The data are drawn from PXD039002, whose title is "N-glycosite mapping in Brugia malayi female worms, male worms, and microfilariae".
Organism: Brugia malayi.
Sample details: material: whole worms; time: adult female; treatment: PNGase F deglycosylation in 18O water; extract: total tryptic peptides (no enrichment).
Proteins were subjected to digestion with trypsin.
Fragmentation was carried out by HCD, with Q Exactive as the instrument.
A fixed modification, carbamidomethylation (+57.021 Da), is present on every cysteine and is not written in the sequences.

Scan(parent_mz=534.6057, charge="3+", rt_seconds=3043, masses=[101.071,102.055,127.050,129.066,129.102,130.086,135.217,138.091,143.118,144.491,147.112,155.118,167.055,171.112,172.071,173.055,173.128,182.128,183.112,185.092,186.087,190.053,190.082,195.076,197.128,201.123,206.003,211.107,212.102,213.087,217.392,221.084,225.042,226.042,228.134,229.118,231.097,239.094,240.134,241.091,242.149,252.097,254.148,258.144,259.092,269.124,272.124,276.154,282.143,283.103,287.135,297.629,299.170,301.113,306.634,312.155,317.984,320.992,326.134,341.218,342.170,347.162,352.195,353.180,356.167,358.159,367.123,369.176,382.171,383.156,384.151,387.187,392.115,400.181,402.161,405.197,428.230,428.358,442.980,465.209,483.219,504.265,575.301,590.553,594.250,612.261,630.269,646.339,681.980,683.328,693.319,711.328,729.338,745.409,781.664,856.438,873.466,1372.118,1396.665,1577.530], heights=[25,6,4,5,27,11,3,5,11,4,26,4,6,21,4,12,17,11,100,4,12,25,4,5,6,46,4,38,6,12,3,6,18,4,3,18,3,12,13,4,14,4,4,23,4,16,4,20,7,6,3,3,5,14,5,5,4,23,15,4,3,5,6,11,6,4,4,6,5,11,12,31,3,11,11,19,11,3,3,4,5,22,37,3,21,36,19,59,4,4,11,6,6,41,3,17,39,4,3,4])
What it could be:
1. EVDGQTVQVAAVEEK (confidence 0.99)
Modifications: none
Matched intensity: 61%
Bond coverage: 10 of 14
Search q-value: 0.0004
Source protein: BMA-RSP-5 (bma-rsp-5, A0A0J9XY87)
Organism: Brugia malayi
Neutral mass: 1600.795 Da
Identified fragments:
imm. Q 101.071
a1 102.055
y1-H2O 129.102
y1-NH3 130.086
VA-CO internal 143.118
y1 147.112
VA internal 171.112
DG internal 173.055
GQ internal 186.087
a2 201.123
b2-H2O 211.107
VQ internal 228.134
b2 229.118
EE-CO internal 231.097
VAA internal 242.149
y2-H2O 258.144
EE internal 259.092
GQT-H2O internal 269.124
VDG internal 272.124
y2 276.154
GQT internal 287.135
QVA internal 299.170
DGQ internal 301.113
b3-H2O 326.134
VAAV internal 341.218
VEE internal 358.159
b4-H2O 383.156
y3-H2O 387.187
VDGQ internal 400.181
DGQT internal 402.161
y3 405.197
y8-H2O 2+ 428.230
y4 504.265
y5 575.301
b6-H2O 612.261
b6 630.269
y6 646.339
b7-H2O 711.328
b7 729.338
y7 745.409
y8-NH3 856.438
y8 873.466